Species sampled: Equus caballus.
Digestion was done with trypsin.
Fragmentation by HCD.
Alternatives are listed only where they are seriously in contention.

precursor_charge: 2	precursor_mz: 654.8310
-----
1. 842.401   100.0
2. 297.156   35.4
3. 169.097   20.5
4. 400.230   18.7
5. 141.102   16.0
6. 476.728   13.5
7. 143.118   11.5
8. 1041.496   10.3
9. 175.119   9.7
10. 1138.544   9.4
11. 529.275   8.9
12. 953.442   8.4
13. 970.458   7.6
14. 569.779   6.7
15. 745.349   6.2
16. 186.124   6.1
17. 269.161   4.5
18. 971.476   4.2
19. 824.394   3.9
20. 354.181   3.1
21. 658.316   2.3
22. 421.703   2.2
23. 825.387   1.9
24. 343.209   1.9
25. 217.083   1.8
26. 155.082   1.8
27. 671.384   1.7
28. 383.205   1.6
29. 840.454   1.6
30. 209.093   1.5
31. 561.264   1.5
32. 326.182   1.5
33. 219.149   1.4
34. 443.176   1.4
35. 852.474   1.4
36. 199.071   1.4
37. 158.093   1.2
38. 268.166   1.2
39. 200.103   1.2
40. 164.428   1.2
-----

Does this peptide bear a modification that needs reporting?
No modification to report.

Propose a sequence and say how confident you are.
GIPAQPSEEGPAR (99%)

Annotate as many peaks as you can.
y(1) +R 175.119
y(3) +PA 343.209
y(4) +G 400.230
y(5) +E 529.275
y(6) +E 658.316
y(7) +S 745.349
y(8) +P 842.401
y(8) 2+ 421.703
y(9) +Q 970.458
y(10) +A 1041.496
y(11) +P 1138.544
y(11) 2+ 569.779
b(3) +GIP 268.166
y(1)-NH3 158.093
y(3)-NH3 326.182
y(4)-NH3 383.205
y(8)-H2O 824.394
y(9)-NH3 953.442
y(9)-H2O 2+ 476.728
y(11)-NH3 2+ 561.264
a(2) 143.118
internal PA-CO 141.102
internal GP 155.082
internal PA 169.097
internal SE-H2O 199.071
internal AQ 200.103
internal SE 217.083
internal PAQ 297.156
internal PSEE 443.176